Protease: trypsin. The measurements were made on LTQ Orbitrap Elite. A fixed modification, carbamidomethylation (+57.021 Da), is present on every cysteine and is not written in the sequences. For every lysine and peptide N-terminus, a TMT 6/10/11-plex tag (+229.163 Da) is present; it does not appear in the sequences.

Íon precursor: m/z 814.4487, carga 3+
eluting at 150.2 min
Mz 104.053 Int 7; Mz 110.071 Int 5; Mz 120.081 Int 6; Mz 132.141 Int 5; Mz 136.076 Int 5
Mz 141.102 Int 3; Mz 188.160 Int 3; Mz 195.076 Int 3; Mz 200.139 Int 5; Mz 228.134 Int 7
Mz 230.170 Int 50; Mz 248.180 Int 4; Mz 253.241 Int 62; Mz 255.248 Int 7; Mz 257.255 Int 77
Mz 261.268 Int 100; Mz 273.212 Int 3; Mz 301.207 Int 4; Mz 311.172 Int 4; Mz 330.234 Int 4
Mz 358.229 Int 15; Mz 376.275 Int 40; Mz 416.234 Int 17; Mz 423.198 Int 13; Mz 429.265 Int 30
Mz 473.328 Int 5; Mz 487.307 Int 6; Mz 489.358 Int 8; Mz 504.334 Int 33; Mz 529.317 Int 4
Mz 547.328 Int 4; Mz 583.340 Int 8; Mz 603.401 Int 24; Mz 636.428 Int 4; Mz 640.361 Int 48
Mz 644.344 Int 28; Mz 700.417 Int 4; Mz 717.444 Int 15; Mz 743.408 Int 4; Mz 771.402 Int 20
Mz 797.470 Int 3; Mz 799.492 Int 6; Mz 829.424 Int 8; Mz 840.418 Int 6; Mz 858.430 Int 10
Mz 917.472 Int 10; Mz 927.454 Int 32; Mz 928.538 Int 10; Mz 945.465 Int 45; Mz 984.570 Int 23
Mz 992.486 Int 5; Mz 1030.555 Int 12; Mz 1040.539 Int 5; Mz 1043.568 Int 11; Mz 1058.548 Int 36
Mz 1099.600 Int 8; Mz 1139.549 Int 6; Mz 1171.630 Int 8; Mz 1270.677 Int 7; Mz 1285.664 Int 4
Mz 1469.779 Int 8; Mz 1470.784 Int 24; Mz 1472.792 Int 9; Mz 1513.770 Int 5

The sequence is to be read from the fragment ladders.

Converting the precursor at m/z 814.4487 (3+) to neutral mass gives 2440.324 Da.

y series, read from the C-terminus, beginning at water plus a proton (19.018):
y1 376.275: +357.257 = K(+229.16)
y2 504.334: +128.059 = Q
y3 603.401: +99.067 = V
y4 717.444: +114.043 = N
y6 928.538: +211.094 = a gap that could be N + P
y7 1043.568: +115.030 = D
Remainder from the last y ion to MH+: 1397.76 = an unassigned stretch

From the N-terminus, the b series, with one proton (1.007) as its origin:
b1 358.229: +357.222 = Q with the terminal +229.16
b2 429.265: +71.036 = A
b4 583.340: +154.075 = a gap that could be G + P
b5 640.361: +57.021 = G
b6 771.402: +131.041 = M
b7 858.430: +87.028 = S
b8 945.465: +87.035 = S
b9 1058.548: +113.083 = L/I
b10 1171.630: +113.082 = L/I
b11 1285.664: +114.034 = N

Joining the ladders at b 1285.664 and y 1043.568: 113.11 = L/I

Reading, N- to C-terminus: QA[154.075]GMSSLLNLD[211.094]NVQK (unresolved stretches are given as masses). I and L are not distinguished.

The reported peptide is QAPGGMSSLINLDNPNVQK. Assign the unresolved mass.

Gap 154.075 -> PG (154.074)
Gap 211.094 -> NP (211.096)
Its calculated mass is 2440.315 Da, and the precursor gives 2440.324.

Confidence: 99%
Ions assigned:
  104.053 Imm-M
  200.139 IN-CO internal
  228.134 IN internal
  230.170 tag ion
  311.172 PNV internal
  330.234 a1
  358.229 b1
  376.275 y1
  429.265 b2
  487.307 y2-NH3
  504.334 y2
  583.340 b4
  603.401 y3
  640.361 b5
  700.417 y4-NH3
  717.444 y4
  743.408 a6
  771.402 b6
  797.470 y5-NH3
  840.418 b7-H2O
  858.430 b7
  917.472 a8
  927.454 b8-H2O
  928.538 y6
  945.465 b8
  1030.555 a9
  1040.539 b9-H2O
  1043.568 y7
  1058.548 b9
  1171.630 b10
  1285.664 b11